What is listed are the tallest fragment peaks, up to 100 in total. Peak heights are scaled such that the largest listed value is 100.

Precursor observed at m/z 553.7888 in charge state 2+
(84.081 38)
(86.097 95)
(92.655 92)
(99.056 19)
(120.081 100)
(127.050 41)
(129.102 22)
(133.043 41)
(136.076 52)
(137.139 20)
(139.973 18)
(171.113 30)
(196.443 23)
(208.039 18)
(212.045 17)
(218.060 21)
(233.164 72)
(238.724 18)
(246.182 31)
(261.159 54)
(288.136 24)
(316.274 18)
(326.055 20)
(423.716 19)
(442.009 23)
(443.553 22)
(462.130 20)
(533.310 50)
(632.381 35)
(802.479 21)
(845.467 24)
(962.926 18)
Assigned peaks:
* 86.097 = Imm-L/I
* 533.310 = y5
* 133.043 = a1
* 84.081 = Imm-K-NH3
* 632.381 = y6
* 246.182 = y2
* 288.136 = VGM internal
* 129.102 = y1-H2O
* 802.479 = y8
* 218.060 = b2
Top hit: C(+57.02)GSGIVGMVVK - firm
Modifications: carbamidomethylation on C1
Mass error: +0.6 ppm
Backbone bonds with an ion: 5 of 10
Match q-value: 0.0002

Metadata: Sample from Sparus aurata. The sample: material: skin mucus; treatment: hypoxia. The protein sample was treated with trypsin for digestion. Recorded on Q Exactive.